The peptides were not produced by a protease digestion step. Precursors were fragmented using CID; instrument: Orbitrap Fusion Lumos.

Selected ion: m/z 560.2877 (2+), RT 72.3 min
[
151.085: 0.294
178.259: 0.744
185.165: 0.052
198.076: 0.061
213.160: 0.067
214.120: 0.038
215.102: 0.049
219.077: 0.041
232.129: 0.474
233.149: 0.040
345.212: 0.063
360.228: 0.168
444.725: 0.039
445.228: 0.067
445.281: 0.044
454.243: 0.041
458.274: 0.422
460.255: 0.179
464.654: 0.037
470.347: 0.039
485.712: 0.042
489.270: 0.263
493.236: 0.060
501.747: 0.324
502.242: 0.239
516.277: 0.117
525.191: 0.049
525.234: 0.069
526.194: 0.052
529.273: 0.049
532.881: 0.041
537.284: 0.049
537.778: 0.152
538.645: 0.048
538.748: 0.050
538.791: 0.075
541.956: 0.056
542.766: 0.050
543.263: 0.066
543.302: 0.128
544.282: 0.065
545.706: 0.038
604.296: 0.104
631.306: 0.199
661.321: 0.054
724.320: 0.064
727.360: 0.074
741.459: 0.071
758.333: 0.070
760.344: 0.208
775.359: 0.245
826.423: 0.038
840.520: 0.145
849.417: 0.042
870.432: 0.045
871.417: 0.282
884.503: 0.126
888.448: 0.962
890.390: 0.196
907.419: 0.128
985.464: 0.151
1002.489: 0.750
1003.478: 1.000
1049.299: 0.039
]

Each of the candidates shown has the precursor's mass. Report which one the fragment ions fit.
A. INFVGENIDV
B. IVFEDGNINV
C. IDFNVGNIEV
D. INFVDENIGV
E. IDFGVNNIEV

B, which is IVFEDGNINV. The b and y ion matches total 1 for A, 14 for B, 1 for C, 1 for D and 1 for E.

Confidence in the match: 0.99
Annotation: 185.165: a2 | 213.160: b2 | 214.120: y2-18 | 215.102: y2-17 | 232.129: y2 | 345.212: y3 | 360.228: b3 | 489.270: b4 | 516.277: y5 | 604.296: b5 | 631.306: y6 | 661.321: b6 | 758.333: b7-17 | 760.344: y7 | 775.359: b7 | 870.432: b8-18 | 871.417: b8-17 | 888.448: b8 | 890.390: y8-17 | 907.419: y8 | 985.464: b9-17 | 1002.489: b9